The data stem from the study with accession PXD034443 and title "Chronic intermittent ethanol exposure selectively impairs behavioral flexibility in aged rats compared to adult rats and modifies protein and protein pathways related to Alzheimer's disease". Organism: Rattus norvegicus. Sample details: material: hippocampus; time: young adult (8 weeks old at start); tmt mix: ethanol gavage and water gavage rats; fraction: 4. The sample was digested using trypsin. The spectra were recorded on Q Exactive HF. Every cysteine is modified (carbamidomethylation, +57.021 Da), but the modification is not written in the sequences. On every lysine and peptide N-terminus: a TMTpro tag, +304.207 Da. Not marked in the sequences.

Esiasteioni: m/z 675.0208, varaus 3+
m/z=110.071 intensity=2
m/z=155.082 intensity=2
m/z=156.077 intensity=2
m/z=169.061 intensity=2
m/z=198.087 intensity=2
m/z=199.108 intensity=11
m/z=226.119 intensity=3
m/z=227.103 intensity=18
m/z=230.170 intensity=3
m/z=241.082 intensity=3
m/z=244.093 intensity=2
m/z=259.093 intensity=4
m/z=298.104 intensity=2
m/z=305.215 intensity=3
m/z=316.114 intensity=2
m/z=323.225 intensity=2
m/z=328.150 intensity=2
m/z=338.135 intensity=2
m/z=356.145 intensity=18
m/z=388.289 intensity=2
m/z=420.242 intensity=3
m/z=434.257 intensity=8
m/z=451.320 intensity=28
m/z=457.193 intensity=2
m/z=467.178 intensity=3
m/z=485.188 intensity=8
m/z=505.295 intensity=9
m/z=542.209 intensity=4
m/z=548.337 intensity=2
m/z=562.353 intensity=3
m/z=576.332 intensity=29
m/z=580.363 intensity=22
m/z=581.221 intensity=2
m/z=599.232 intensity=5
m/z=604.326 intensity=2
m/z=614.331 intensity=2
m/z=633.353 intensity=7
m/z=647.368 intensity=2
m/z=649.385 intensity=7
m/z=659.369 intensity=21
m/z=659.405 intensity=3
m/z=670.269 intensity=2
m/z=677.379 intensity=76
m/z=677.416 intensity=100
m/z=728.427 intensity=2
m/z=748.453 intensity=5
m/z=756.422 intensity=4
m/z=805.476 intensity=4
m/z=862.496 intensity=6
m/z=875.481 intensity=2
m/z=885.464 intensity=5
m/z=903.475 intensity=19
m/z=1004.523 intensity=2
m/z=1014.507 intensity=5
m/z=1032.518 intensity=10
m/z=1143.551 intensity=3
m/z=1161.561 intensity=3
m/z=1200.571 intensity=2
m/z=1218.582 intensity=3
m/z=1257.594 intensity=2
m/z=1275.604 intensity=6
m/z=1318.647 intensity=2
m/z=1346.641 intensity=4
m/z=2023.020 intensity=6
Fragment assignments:
ion	m/z
internal-TP	199.108
internal-GAP	226.119
internal-PE	227.103
internal-EE-H2O	241.082
internal-EGG	244.093
internal-EE	259.093
internal-EEG-H2O	298.104
intact tag	305.215
internal-EEG	316.114
internal-TPE	328.150
internal-PEE-H2O	338.135
internal-PEE	356.145
b1	434.257
y1	451.320
internal-TPEE	457.193
internal-PEEE	485.188
b2	505.295
internal-PEEEG	542.209
a3	548.337
y2-H2O	562.353
b3	576.332
y2	580.363
internal-PEEEGG	599.232
a4	649.385
b4-H2O	659.369
y3-H2O	659.405
b4	677.379
y3	677.416
y4	748.453
b5-H2O	756.422
y5	805.476
y6	862.496
a6	875.481
b6-H2O	885.464
b6	903.475
a7	1004.523
b7-H2O	1014.507
b7	1032.518
b8-H2O	1143.551
b8	1161.561
b9-H2O	1200.571
b9	1218.582
b10-H2O	1257.594
b10	1275.604
a11	1318.647
b11	1346.641
Interpretation: EAATPEEEGGAPEK
Confidence: firm
Modifications: only the fixed ones
Molecular formula: C74[13C]14H141N17[15N]4O32
Calculated monoisotopic mass: 2022.0403 Da
Backbone bonds with an ion: 12 of 13
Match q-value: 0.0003
Protein match: Ryanodine receptor 2 (Ryr2, B0LPN4)
Protein's organism: Rattus norvegicus
Precursor neutral mass: 2022.041 Da
Order not shown by the fragments: P5-E6